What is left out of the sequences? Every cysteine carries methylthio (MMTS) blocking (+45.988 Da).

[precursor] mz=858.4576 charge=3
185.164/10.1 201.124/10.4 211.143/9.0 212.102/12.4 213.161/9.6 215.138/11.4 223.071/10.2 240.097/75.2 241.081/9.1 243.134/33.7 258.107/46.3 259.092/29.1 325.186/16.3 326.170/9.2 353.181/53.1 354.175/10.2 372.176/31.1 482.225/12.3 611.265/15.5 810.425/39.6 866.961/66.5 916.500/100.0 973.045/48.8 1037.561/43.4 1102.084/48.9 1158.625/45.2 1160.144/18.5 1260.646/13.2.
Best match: EQLEEIVLTLQNTLESFAPSRR
Estimated confidence: fairly confident
PTMs: none
Formula: C112H185N31O38
Monoisotopic mass: 2572.3497 Da
Precursor mass error: +0.5 ppm
Intensity explained: 87%
Bonds covered: 7 of 21
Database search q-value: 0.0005
Organism: Saccharomyces cerevisiae
Ions assigned:
810.425 y14²⁺
866.961 y15²⁺
916.500 y16²⁺
973.045 y17²⁺
1037.561 y18²⁺
1102.084 y19²⁺
1158.625 y20²⁺
258.107 b2
240.097 b2-H2O
241.081 b2-NH3
353.181 b3-H2O
482.225 b4-H2O
611.265 b5-H2O
185.164 internal-IV-CO
213.161 internal-IV
215.138 internal-LT
243.134 internal-LE
259.092 internal-EE
372.176 internal-LEE

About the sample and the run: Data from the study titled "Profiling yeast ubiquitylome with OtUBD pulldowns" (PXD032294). Species: Saccharomyces cerevisiae. Recorded for this sample: material: whole cell lysate, affinity pulldown eluate; medium: YPD; time: mid-exponential phase. The digest was prepared with trypsin. Measurements were performed with Q Exactive as the instrument.